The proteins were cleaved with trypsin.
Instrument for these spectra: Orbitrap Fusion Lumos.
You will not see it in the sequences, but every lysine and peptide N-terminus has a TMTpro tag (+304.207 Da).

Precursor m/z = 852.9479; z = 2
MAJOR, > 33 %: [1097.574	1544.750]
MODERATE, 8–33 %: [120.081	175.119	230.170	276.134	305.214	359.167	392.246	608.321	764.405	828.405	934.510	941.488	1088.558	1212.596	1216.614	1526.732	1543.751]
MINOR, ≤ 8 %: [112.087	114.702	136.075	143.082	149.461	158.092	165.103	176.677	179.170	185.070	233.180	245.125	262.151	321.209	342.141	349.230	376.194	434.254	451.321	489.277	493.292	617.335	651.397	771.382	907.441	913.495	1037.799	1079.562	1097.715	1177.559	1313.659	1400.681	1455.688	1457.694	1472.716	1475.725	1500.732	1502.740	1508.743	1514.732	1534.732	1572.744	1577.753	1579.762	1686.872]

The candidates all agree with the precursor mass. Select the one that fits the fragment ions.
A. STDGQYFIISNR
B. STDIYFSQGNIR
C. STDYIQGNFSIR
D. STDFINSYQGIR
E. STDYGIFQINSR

Candidate E, STDYGIFQINSR.

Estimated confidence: almost certain, 99%
Fragment assignments:
- imm. R-NH3, 112.087
- imm. F, 120.081
- imm. Y, 136.075
- y1-NH3, 158.092
- y1, 175.119
- y2-NH3, 245.125
- y2, 262.151
- internal FQ, 276.134
- tag ion, 305.214
- y3-NH3, 359.167
- y3, 376.194
- b1, 392.246
- y4, 489.277
- b2, 493.292
- b3, 608.321
- y5, 617.335
- y6, 764.405
- b4, 771.382
- b5, 828.405
- a6, 913.495
- y8, 934.510
- b6, 941.488
- y9-H2O, 1079.562
- b7, 1088.558
- y9, 1097.574
- y10, 1212.596
- b8, 1216.614
- y11, 1313.659